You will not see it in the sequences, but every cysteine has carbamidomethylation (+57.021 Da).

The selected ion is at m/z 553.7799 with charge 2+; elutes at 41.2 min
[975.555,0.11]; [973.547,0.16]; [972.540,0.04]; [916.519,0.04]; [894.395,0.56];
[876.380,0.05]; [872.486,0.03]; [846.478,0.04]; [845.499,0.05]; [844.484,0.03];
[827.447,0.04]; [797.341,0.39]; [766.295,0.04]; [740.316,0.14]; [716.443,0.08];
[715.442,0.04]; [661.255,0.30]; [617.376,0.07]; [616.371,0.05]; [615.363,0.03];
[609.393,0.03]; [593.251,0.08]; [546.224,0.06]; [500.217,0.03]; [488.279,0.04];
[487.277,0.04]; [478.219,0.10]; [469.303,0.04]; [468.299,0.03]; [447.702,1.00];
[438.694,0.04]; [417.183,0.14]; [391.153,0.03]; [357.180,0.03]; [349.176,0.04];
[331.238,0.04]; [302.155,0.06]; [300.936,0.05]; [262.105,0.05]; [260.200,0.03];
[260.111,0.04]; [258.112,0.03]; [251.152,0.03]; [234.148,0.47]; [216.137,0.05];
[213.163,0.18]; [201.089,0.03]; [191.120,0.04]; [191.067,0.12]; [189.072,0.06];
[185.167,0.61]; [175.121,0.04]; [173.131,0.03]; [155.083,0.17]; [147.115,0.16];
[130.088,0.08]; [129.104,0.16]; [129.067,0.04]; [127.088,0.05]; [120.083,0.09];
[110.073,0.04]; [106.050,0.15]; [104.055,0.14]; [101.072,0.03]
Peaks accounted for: 120.083 (F immonium); 127.088 (internal-PG-CO); 129.104 (y1-H2O); 130.088 (y1-NH3); 147.115 (y1); 155.083 (internal-PG); 185.167 (a2); 213.163 (b2); 216.137 (y2-H2O); 234.148 (y2); 302.155 (internal-PGF); 349.176 (y3); 417.183 (internal-PGFD); 438.694 (y8-H2O^2); 447.702 (y8^2); 478.219 (y4); 546.224 (internal-PGFDE); 593.251 (y5); 661.255 (internal-PGFDED); 740.316 (y6); 797.341 (y7); 876.380 (y8-H2O); 894.395 (y8)
Best match: VLPGFDEDSK [99%]
Precursor error: +14.5 ppm
Matched intensity: 70%
Protein match: DUF1846 domain-containing protein (RAK27_14905, A0AAW9JT05)
Protein positions: 46-55
Precursor neutral mass: 1105.545 Da
Stretches of unproven order: V1-L2

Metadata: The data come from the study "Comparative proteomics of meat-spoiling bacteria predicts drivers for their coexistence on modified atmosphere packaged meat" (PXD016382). The sample: material: bacterial cells; medium: meat simulation medium; time: exponential growth phase. enzyme=trypsin. The peptide ions were fragmented by HCD; the mass spectrometer was Q Exactive HF-X.